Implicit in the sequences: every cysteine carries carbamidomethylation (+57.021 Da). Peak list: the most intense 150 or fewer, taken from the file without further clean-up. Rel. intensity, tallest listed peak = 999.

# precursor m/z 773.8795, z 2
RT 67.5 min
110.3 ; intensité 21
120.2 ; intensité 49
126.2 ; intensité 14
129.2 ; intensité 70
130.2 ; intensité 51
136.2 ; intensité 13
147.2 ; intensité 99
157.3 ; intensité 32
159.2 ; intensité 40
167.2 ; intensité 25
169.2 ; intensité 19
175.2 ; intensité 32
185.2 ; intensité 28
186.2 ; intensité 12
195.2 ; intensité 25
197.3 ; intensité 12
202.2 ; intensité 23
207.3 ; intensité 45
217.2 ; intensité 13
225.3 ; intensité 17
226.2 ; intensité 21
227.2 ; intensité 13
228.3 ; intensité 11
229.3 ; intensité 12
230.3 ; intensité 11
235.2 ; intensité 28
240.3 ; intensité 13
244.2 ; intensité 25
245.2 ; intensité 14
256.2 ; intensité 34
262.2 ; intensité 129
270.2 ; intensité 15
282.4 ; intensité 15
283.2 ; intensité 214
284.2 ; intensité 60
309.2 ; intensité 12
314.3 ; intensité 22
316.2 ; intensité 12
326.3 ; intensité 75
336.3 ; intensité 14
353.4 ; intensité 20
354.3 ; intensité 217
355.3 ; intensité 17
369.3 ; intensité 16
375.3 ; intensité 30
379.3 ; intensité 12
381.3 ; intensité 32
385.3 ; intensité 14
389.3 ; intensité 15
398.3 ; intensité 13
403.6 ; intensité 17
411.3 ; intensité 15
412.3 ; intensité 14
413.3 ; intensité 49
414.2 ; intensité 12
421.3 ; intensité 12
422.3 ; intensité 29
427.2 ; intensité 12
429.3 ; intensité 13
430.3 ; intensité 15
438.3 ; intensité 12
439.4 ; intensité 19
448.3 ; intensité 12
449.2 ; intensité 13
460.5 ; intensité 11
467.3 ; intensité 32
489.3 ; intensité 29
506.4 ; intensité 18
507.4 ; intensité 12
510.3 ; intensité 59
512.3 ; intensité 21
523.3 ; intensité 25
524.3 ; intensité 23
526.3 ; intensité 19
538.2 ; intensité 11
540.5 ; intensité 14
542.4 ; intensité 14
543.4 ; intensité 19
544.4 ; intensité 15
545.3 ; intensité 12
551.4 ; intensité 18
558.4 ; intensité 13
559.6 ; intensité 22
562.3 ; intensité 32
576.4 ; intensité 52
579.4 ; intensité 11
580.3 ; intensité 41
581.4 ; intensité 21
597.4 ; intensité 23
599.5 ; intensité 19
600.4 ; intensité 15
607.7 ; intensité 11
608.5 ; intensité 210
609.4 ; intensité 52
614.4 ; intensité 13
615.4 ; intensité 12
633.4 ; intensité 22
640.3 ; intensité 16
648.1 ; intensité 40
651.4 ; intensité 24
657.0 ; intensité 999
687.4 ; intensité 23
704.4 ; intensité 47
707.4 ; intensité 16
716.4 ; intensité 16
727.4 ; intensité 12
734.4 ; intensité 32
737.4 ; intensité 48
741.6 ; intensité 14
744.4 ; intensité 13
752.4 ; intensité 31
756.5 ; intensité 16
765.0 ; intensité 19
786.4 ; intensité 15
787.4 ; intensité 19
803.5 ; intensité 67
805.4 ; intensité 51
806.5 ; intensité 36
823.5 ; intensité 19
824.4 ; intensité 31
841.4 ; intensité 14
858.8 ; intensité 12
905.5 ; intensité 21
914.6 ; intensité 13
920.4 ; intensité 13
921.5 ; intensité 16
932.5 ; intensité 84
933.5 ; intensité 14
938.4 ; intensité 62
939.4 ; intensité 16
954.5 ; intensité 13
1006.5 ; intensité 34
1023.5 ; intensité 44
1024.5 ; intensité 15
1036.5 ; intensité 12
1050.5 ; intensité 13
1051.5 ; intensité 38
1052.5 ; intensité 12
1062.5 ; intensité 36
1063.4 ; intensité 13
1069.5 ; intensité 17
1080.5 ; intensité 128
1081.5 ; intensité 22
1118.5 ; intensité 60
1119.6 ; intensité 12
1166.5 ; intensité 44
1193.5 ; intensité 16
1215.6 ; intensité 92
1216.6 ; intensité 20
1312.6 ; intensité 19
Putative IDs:
* FSPPWEVQSNIDK (0.99)
PTMs: none; Theoretical neutral mass: 1545.7464 Da; Explained intensity: 41%; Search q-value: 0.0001; Source protein: Uncharacterized protein (SPN3US_0074, G5DEG7); Protein positions: 5-17; Taxon: Salmonella phage; Observed mass: 1545.744 Da; Residues the ladder does not order: F1-S2
Annotated peaks: 657.0: y11²⁺, 608.5: y10²⁺, 262.2: y2, 147.2: y1, 1215.6: y10, 932.5: y8, 129.2: y1-H2O, 803.5: y7, 1118.5: y9, 576.4: y5, 704.4: y6, 207.3: a2, 159.2: immonium W, 375.3: y3, 489.3: y4, 235.2: b2, 244.2: y2-H2O, 597.4: b5-H2O, 687.4: y6-NH3, 314.3: b3-H2O, 1216.6: y10 isotope, 933.5: y8 isotope, 1119.6: y9 isotope

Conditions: Biological source: Salmonella phage SPN3US. Digestion enzyme: trypsin. MS/MS acquired on Orbitrap Fusion Lumos. Fragment m/z values are accurate only to about 0.5.